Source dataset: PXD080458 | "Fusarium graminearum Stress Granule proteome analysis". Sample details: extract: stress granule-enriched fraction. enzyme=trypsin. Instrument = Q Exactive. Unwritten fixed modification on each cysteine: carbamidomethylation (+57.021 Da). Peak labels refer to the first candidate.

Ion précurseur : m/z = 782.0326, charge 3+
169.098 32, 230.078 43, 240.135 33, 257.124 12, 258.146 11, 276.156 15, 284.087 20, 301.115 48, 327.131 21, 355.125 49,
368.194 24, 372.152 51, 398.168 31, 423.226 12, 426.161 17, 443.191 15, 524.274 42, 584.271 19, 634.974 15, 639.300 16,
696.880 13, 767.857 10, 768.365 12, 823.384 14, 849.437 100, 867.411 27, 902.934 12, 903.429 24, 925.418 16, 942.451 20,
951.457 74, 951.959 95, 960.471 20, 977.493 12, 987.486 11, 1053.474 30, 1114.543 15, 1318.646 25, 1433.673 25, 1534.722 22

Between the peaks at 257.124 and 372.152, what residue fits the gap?
The separation is 115.028, consistent with aspartate (D) at residue mass 115.027.

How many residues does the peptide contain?
It contains 22 residues.

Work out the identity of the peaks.
internal AP 169.098 | internal ND 230.078 | internal APA 240.135 | b(3) 257.124 | y(2)-H2O 258.146 | y(2) 276.156 | internal AND 301.115 | b(4)-NH3 355.125 | internal PAAQ 368.194 | b(4) 372.152 | internal NDAP 398.168 | y(3) 423.226 | b(5)-NH3 426.161 | b(5) 443.191 | y(4) 524.274 | internal PAAQTN[+0.9840] 584.271 | y(5) 639.300 | y(13)(2+) 767.857 | y(13)(2+)+i 768.365 | y(14)-NH3(2+) 823.384 | y(7) 849.437 | y(15)(2+) 867.411 | y(16)(2+) 902.934 | y(16)(2+)+i 903.429 | y(17)-H2O(2+) 942.451 | y(17)(2+) 951.457 | y(17)(2+)+i 951.959 | y(8)-NH3 960.471 | y(8) 977.493 | y(11) 1318.646 | y(12) 1433.673 | y(13) 1534.722

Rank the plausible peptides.
1) AANDAPAAQTN[+0.9840]GFHQPLDTFEK (very high)

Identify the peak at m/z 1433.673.
Ion: y(12). m/z: 1433.673. Corresponds to the last 12 residues (NGFHQPLDTFEK), charge 1+.

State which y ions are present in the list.
y2, y3, y4, y5, y7, y8, y11, y12, y13, y15, y16 and y17.

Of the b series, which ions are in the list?
b3, b4 and b5.